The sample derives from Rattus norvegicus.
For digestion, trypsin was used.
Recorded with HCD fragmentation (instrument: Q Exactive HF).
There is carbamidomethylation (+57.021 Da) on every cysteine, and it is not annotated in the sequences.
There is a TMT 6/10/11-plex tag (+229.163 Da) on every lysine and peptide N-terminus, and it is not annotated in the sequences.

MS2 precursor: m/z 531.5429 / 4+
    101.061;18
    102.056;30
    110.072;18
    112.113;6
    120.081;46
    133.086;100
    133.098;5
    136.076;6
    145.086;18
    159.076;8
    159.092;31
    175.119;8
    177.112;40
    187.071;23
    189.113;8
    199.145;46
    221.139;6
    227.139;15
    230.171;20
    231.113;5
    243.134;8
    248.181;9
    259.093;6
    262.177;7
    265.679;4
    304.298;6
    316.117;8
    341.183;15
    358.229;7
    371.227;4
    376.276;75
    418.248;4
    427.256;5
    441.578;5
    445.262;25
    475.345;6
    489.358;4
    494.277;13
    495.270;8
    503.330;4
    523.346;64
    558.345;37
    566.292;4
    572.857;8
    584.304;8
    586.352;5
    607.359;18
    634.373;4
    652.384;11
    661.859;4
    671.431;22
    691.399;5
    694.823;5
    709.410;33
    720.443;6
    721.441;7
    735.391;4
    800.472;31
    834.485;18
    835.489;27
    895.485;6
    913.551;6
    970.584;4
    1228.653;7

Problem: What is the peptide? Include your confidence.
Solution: QSILELGEEWGEFK - 0.99

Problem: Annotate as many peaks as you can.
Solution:
- 102.056: E immonium
- 120.081: F immonium
- 159.076: int(GE-CO)
- 159.092: W immonium
- 187.071: int(GE)
- 230.171: intact tag
- 243.134: int(LE)
- 259.093: int(EE)
- 262.177: y2^2
- 358.229: b1
- 376.276: y1
- 427.256: b2-H2O
- 445.262: b2
- 523.346: y2
- 558.345: b3
- 634.373: y3-H2O
- 652.384: y3
- 671.431: b4
- 691.399: y4-H2O
- 709.410: y4
- 800.472: b5
- 895.485: y5
- 913.551: b6
- 970.584: b7
- 1228.653: b9